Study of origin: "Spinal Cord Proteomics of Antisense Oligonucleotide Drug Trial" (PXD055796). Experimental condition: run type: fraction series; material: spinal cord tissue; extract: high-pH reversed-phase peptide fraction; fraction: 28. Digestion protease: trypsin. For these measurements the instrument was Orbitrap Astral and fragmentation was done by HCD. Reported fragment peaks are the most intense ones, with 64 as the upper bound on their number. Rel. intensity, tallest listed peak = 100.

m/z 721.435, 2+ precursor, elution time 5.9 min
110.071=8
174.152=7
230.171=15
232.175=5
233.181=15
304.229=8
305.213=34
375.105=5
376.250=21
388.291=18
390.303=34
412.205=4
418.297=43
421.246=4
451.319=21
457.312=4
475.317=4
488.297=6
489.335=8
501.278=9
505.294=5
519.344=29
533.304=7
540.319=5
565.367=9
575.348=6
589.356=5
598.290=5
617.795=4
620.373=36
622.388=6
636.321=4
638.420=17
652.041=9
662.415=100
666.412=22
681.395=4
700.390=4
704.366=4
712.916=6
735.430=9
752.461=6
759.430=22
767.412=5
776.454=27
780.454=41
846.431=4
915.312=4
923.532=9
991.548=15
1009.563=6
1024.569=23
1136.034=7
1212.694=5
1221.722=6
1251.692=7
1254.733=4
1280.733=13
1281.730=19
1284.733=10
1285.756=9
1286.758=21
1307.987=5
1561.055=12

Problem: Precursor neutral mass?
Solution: Subtract 1.00728 from the m/z and multiply the result by 2: 1440.855 Da.

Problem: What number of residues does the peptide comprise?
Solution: Number of residues: 7.

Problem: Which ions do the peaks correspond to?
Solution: y1 +K[TMTpro] = 451.319, y3 +PN = 662.415, y4 +N = 776.454, y5 +F = 923.532, y6 +T = 1024.569, b1 +[TMTpro]-L = 418.297, b2 +T = 519.344, b3 +F = 666.412, b4 +N = 780.454, b6 +PN = 991.548, y4-17 = 759.430, a1 = 390.303, a3 = 638.420, a4 = 752.461, precursor-17^2 = 712.916, tag ion = 305.213

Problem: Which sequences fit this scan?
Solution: {"[TMTpro]-LTFNPNK[TMTpro]": 0.99}